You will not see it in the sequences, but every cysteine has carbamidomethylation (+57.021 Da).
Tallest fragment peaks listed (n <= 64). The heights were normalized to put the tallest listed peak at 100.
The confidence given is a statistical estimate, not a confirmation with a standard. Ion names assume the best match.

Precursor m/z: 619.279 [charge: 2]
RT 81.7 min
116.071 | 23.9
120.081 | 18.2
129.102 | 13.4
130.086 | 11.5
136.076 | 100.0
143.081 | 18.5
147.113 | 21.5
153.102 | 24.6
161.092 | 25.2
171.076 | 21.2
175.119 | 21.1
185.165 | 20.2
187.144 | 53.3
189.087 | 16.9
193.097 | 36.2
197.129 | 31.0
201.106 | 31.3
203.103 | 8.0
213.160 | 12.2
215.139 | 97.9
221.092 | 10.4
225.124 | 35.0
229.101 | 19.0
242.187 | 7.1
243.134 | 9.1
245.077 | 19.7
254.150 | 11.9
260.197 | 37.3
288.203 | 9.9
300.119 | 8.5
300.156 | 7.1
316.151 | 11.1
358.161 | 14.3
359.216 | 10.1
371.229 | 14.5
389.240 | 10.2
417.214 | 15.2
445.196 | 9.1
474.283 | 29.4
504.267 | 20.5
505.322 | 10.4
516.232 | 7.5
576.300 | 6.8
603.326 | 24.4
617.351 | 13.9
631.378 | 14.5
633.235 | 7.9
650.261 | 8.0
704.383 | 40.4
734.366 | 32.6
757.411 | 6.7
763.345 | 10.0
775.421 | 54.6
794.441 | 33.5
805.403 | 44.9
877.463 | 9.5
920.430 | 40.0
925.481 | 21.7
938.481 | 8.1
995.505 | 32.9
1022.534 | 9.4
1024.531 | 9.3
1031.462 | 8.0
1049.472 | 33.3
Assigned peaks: 161.092 -> a2+; 171.076 -> b2-H2O+; 175.119 -> y1+; 189.087 -> b2+; 288.203 -> y2+; 300.119 -> b3-H2O+; 474.283 -> y3+; 516.232 -> y8-H2O++; 603.326 -> y4+; 734.366 -> y5+; 805.403 -> y6+; 920.430 -> y7+; 1031.462 -> y8-H2O+; 1049.472 -> y8+
First choice: STEDAMEWIR (confidence 99%)
PTMs: none; Calculated mass: 1236.5445 Da; Share of listed intensity explained: 23%; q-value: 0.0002; Precursor neutral mass: 1236.543 Da; Residues the ladder does not order: S1-T2

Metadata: The sample material stems from Fusobacterium nucleatum subsp. nucleatum ATCC 23726. Recorded for this sample: strain: ATCC 23726; material: cells; genome: NZ_CP028109.1. Digestion protease: trypsin. The mass spectrometer used was Orbitrap Fusion, with HCD as the fragmentation method.